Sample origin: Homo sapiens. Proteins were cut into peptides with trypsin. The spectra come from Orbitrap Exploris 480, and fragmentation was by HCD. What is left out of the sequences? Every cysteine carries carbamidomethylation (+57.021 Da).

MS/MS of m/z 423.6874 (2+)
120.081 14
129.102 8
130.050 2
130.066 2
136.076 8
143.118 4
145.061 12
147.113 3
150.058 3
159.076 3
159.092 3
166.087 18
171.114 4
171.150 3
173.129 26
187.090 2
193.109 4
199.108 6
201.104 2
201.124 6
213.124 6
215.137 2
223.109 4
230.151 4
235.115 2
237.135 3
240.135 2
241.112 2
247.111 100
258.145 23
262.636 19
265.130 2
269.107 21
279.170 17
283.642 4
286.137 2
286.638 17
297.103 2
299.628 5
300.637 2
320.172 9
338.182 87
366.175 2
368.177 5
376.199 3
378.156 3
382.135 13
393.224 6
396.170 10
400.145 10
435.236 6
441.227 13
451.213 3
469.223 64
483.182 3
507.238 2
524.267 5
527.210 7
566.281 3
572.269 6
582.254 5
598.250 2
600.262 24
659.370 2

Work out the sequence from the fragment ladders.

Precursor record: m/z 423.6874 | charge 2+ | neutral mass 845.360 Da.

y series, read from the C-terminus, beginning at water plus a proton (19.018):
y1 150.058: +131.040 = M
y2 247.111: +97.053 = P
y3 378.156: +131.045 = M
Gap between the last y ion and the whole peptide (MH+): 468.21 = a gap, not read here

b series (read from the N-terminus; start 1.007, a proton):
b2 201.124: +200.117 = tentatively L/I + S, or T + V, order unknown
b3 338.182: +137.058 = H
b4 469.223: +131.041 = M
b5 600.262: +131.039 = M
Last b ion to whole peptide (MH+, less water): 228.09 = tentatively D + L/I, or E + V, or M + P, or N + N, order unknown

Partial sequence: (200.117 Da)HMMPM.

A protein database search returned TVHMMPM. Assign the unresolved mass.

TV weighs 200.116, for the gap of 200.117.
The peptide's calculated mass is 845.360 Da.

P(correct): 90%
Peaks accounted for:
ion	m/z
y1	150.06
y2	247.11
y3	378.16
b2	201.12
b3	338.18
b4	469.22
b4++	235.12
b5	600.26
b5++	300.64
b3-H2O	320.17
b4-H2O	451.21
b5-H2O	582.25
a2	173.13
a4	441.23
a5	572.27
internal VH	237.14
internal HM-CO	241.11
internal HM	269.11
internal VHM	368.18
internal HMM	400.15